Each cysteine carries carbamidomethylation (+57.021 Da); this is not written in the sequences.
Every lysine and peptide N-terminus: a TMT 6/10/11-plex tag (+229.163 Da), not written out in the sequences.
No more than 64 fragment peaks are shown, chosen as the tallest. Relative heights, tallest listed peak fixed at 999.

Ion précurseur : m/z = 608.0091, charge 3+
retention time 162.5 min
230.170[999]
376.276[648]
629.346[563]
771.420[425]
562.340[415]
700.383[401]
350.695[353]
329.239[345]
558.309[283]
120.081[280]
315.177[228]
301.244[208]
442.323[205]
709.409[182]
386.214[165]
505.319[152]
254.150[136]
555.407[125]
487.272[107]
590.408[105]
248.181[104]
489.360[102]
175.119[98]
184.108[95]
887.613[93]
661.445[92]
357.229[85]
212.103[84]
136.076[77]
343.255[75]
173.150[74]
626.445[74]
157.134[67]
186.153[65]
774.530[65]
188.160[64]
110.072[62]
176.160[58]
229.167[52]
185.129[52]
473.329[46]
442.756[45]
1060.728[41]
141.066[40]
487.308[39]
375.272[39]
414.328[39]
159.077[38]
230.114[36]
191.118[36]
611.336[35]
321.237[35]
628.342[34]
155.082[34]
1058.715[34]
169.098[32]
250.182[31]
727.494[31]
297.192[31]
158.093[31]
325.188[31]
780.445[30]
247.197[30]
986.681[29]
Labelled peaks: 376.276 (y1); 505.319 (y2); 562.340 (y3); 709.409 (y4); 780.445 (y5); 487.272 (b3); 558.309 (b4); 629.346 (b5); 700.383 (b6); 771.420 (b7); 487.308 (y2-18); 611.336 (b5-18); 141.066 (int(GT-18)); 157.134 (int(AL-28)); 159.077 (int(GT)); 185.129 (int(AL)); 212.103 (int(GTA-18)); 230.114 (int(GTA)); 120.081 (imm(F)); 230.170 (intact tag)
Proposed peptide: GAEAAAALGTAFGEK (confidence 99%)
Explained intensity: 56%
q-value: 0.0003
Neutral mass: 1821.005 Da
Residues whose order the peaks leave open: G1-E3, L8-T10

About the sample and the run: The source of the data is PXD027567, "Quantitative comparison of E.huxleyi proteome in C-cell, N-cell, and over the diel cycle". The origin of the sample is Emiliania huxleyi. Proteolytic enzyme: trypsin. Fragmentation: HCD; instrument: Q Exactive HF.